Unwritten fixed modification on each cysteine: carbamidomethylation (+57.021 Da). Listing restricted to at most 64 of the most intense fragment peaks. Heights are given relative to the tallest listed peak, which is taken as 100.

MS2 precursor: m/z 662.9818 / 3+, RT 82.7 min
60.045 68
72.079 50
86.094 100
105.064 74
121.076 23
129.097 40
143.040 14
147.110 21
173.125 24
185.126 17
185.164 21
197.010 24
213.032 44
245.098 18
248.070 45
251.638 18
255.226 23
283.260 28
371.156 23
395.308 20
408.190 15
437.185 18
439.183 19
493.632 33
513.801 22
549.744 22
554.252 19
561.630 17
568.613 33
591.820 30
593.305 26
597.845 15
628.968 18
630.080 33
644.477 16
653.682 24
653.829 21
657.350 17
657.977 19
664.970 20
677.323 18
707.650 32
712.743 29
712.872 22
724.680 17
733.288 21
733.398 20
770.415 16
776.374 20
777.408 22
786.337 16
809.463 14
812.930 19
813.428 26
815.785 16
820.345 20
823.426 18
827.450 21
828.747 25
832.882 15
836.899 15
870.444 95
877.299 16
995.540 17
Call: unidentified

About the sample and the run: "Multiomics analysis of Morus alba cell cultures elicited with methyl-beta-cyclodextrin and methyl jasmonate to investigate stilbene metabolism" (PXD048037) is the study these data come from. Organism: Morus alba. Proteins were cut into peptides with trypsin. The spectra come from 6550 iFunnel Q-TOF LC/MS, and fragmentation was by CID.